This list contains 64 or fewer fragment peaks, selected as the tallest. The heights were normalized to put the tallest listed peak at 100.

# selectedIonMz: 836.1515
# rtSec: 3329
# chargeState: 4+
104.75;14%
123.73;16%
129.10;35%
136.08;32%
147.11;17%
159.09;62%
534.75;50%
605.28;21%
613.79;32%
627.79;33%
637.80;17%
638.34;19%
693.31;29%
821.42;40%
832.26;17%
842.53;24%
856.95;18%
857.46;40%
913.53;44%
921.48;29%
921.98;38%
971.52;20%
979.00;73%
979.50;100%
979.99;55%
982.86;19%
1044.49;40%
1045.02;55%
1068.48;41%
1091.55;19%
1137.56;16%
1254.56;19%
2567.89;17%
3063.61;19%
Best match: KMHQLADEDWMDEAEDFSHLAGQLLNAVK [90%]
PTMs: none | Share of listed intensity explained: 65% | Cleavages seen: 10 of 28 | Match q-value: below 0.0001 | Source protein: GAK system XXXCH domain-containing protein (C3Y92_00060, A0A4P6HEZ4) | Position in protein: 41-69 | Precursor neutral mass: 3340.577 Da | Residues the ladder does not order: K1-L5, A6-D9, E15-L20, G22-V28
Peak identities: y1 147.11, y8 842.53, y9 913.53, y15++ 821.42, y16++ 856.95, y17++ 921.48, y18++ 979.00, y19++ 1044.49, y20++ 1137.56, b5 638.34, b9 1068.48, b9++ 534.75, b10 1254.56, b10++ 627.79, b11++ 693.31, y1-H2O 129.10, immonium W 159.09, y17++ M+1 921.98, y18++ M+1 979.50

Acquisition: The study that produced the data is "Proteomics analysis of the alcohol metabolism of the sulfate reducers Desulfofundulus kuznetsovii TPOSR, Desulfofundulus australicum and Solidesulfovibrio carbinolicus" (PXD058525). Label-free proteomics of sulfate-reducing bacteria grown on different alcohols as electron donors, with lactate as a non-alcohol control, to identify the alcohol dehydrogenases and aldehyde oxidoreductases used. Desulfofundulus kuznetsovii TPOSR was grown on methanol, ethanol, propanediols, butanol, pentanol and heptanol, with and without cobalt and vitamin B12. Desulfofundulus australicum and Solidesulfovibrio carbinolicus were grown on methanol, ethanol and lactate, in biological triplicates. Recorded for this sample: material: cells; genotype: wild type; treatment: electron donor: methanol; dose: 20 mM; medium: sulfate basal medium with cobalt and vitamin B12; time: mid-exponential phase. The protease here was trypsin. The instrument in this experiment was Orbitrap Exploris 480; ions were fragmented by HCD.